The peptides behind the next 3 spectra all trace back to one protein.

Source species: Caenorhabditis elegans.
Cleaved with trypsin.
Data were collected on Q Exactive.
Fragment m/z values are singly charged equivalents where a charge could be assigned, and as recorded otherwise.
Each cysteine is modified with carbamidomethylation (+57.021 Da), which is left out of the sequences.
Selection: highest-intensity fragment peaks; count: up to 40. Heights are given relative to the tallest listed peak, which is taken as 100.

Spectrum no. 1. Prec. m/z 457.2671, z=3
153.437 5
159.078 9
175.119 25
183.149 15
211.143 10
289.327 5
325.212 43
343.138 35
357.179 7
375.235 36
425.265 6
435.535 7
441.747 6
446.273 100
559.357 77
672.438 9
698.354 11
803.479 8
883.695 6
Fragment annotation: y1 (175.119), y3 (375.235), y4 (446.273), y5 (559.357), y6 (672.438), y7 (803.479), b3 (357.179), b6 (698.354), int. AS (159.078), int. LP-CO (183.149), int. LP (211.143)
Interpretation: ENLPLMIIASLR, probability 0.99

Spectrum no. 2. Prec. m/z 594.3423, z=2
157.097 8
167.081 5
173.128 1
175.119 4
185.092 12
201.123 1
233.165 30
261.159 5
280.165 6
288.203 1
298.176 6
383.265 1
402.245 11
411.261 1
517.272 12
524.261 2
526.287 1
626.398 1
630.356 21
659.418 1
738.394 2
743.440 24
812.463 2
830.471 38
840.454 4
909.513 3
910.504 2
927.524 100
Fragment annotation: y1 (175.119), y2 (288.203), y3 (402.245), y4 (517.272), y5 (630.356), y6 (743.440), y7 (830.471), y8 (927.524), b2 (261.159), y7-H2O (812.463), y8-H2O (909.513), y8-NH3 (910.504), a2 (233.165), int. PS-CO (157.097), int. PS-H2O (167.081), int. SL-CO (173.128), int. PS (185.092), int. SL (201.123), int. IPS-H2O (280.165), int. IPS (298.176), int. IPSL (411.261), int. PSLLD (526.287)
Interpretation: FIPSLLDNLR, probability 0.99

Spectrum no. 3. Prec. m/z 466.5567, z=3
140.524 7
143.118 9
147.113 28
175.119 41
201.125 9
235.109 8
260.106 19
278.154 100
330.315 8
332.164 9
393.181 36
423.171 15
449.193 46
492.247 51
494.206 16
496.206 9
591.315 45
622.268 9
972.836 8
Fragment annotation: y1 (147.113), y2 (278.154), y3 (393.181), y4 (492.247), y5 (591.315), b2 (260.106), b3 (423.171), b4 (494.206), b5 (622.268), int. YA (235.109)
Interpretation: VCYAQNAVVDMK, probability 0.99

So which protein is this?
Acetyl-CoA carboxylase (pod-2, H2L0M0).